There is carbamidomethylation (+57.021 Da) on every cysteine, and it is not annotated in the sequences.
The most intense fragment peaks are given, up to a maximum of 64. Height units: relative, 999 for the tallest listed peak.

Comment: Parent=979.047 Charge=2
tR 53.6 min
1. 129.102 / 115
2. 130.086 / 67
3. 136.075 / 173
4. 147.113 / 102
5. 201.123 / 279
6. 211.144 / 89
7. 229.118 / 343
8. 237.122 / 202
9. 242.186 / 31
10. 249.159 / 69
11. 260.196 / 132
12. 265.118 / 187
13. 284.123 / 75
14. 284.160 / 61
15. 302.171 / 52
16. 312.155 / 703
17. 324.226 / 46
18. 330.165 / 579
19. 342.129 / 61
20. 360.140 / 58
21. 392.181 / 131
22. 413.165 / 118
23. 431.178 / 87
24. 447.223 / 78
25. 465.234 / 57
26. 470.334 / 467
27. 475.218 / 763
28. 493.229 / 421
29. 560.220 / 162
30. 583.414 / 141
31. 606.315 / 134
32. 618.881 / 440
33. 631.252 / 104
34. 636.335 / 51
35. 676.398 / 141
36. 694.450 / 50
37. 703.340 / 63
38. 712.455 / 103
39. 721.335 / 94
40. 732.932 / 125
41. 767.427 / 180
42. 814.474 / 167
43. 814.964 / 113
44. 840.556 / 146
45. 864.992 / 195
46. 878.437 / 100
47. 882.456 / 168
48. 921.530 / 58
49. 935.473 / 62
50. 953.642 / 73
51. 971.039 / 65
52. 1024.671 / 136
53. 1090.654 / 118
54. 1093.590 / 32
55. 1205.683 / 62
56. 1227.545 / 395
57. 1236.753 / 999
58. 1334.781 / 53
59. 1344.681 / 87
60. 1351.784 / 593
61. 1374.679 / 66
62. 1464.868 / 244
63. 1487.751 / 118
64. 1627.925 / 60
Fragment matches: 147.113 = y1, 260.196 = y2, 470.334 = y4, 583.414 = y5, 712.455 = y6, 840.556 = y7, 953.642 = y8, 1024.671 = y9, 1236.753 = y11, 618.881 = y11++, 1351.784 = y12, 676.398 = y12++, 1464.868 = y13, 732.932 = y13++, 1627.925 = y14, 814.474 = y14++, 864.992 = y15++, 921.530 = y16++, 229.118 = b2, 330.165 = b3, 493.229 = b4, 606.315 = b5, 721.335 = b6, 1374.679 = b12, 1487.751 = b13, 129.102 = y1-H2O, 130.086 = y1-NH3, 242.186 = y2-H2O, 694.450 = y6-H2O, 312.155 = b3-H2O, 475.218 = b4-H2O, 703.340 = b6-H2O, 201.123 = a2, 302.171 = a3, 465.234 = a4, 211.144 = internal LP, 237.122 = internal TY-CO, 265.118 = internal TY, 284.123 = internal PDA, 324.226 = internal LPL, 392.181 = internal YID, 136.075 = Imm-Y
Rank 1: N[Deamidated]LTYIDPDALKELPLLK, firm
Modifications: deamidation on N1; Molecular formula: C91H149N19O28; Share of listed intensity explained: 80%; Cleavages seen: 14 of 16; Order not fixed by the main ion series: P7-D8, P14-L15

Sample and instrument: The origin of the sample is Homo sapiens. Protease: trypsin. Acquired with HCD fragmentation.